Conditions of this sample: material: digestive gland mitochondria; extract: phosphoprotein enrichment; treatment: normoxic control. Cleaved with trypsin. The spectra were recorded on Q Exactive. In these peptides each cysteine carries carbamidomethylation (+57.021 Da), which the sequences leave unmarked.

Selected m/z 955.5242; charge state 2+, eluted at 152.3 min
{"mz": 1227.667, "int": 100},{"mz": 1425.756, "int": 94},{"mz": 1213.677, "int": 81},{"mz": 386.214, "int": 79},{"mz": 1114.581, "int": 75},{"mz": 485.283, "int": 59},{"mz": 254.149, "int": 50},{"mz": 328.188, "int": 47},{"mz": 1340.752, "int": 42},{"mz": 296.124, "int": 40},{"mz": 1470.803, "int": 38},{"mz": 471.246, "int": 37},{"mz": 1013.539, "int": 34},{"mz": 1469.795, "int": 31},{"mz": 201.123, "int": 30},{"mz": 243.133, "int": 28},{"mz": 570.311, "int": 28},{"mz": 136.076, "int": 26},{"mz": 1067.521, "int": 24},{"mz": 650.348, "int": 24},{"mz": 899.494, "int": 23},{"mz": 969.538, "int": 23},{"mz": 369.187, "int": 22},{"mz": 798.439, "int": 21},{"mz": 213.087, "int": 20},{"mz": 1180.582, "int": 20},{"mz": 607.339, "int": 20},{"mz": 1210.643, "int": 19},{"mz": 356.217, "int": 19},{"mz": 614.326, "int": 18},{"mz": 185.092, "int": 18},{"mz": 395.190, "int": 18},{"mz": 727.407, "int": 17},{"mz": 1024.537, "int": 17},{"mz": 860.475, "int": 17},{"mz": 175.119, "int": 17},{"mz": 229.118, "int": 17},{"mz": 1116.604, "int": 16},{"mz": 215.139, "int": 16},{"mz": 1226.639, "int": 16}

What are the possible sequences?
VDLLEILTNTALEVPNR
Estimated probability: 0.90

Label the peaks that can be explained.
175.12 is y1 | 201.12 is int. DL-CO | 215.14 is int. LT | 229.12 is int. DL | 243.13 is int. LE | 328.19 is b3 | 356.22 is int. LLE | 369.19 is y3-NH3 | 386.21 is y3 | 471.25 is int. DLLE | 485.28 is y4 | 570.31 is b5 | 614.33 is y5 | 727.41 is y6 | 798.44 is y7 | 899.49 is y8 | 1013.54 is y9 | 1114.58 is y10 | 1210.64 is y11-NH3 | 1227.67 is y11 | 1340.75 is y12 | 1469.80 is y13 | 1470.80 is y13+i

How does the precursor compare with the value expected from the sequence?
m/z (calc) = 955.5333; error = -9.5 ppm.

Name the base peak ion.
The identity of the m/z 1227.667 peak is y11: the last 11 residues (LTNTALEVPNR), charge 1+.

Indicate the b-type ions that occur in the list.
b3 and b5.

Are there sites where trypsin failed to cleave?
None present.